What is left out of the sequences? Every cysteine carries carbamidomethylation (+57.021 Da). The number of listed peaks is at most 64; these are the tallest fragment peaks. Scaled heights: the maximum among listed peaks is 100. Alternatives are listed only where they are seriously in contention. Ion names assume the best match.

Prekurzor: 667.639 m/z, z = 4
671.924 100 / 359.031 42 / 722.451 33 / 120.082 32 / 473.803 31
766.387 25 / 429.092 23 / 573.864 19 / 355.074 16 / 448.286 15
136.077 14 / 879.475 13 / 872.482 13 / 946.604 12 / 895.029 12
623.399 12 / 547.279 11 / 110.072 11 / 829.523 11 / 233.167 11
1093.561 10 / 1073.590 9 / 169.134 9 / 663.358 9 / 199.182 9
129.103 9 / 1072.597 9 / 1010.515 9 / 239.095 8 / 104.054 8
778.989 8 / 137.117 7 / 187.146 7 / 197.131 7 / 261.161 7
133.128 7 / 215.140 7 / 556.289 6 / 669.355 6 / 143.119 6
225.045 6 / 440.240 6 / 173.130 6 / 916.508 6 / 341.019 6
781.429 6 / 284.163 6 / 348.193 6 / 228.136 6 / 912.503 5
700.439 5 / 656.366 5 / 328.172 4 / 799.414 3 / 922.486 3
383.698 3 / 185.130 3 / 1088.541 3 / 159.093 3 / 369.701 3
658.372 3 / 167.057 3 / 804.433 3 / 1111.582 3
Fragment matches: 104.054 [imm(M)], 110.072 [imm(H)], 169.134 [int PV-CO], 187.146 [int TL-CO], 197.131 [int PV], 215.140 [int TL], 284.163 [int PVS], 383.698 [b7²⁺], 440.240 [b8²⁺], 448.286 [y12³⁺], 473.803 [y8²⁺], 547.279 [b10-H2O²⁺], 556.289 [b10²⁺], 573.864 [y10²⁺], 623.399 [y11²⁺], 663.358 [b12²⁺], 671.924 [y12²⁺], 722.451 [y13²⁺], 766.387 [b7], 778.989 [y14²⁺], 829.523 [y15²⁺], 879.475 [b8], 895.029 [y16²⁺], 946.604 [y8], 1010.515 [b9], 1093.561 [b10-H2O]
Ranked matches:
- SQHLSNVLMTLTPVSLPPPVKRPR | probable, 90%
Modified residues: none
Chemical formula: C119H203N35O32S
Share of listed intensity explained: 56%
Bond coverage: 9 of 23
Stretches of unproven order: S1-V7, S15-L16, P17-R24

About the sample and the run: The analysed material came from Homo sapiens. Proteins were proteolysed with trypsin. Peptides were fragmented with HCD.